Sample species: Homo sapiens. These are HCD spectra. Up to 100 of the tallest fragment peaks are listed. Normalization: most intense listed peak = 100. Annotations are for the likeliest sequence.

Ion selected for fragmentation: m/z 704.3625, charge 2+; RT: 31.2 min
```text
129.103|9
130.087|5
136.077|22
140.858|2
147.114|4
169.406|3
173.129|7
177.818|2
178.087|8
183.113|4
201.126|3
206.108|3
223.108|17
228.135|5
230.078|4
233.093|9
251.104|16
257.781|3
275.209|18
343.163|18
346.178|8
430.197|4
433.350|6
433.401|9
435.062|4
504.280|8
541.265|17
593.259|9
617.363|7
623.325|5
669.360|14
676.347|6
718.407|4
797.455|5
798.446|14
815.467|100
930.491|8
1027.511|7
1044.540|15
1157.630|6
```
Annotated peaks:
147.114 → y1 +K
275.209 → y2 +K
504.280 → y4 +ND
617.363 → y5 +L
718.407 → y6 +T
815.467 → y7 +P
930.491 → y8 +D
1044.540 → y9 +N
1157.630 → y10 +L
251.104 → b2 +YS
593.259 → b5 +LND
129.103 → y1-H2O
130.087 → y1-NH3
797.455 → y7-H2O
798.446 → y7-NH3
1027.511 → y9-NH3
233.093 → b2-H2O
346.178 → b3-H2O
223.108 → a2
173.129 → internal SL-CO
183.113 → internal SL-H2O
201.126 → internal SL
228.135 → internal LN
230.078 → internal ND
343.163 → internal LND
430.197 → internal SLND
541.265 → internal PTLND
669.360 → internal PTLNDK
136.077 → imm. Y
Leading candidate: YSLNDPTLNDKK
Est. probability: 0.99
Chemical formula: C61H98N16O22
Calculated mass: 1406.7042 Da
Share of listed intensity explained: 88%
Observed mass: 1406.710 Da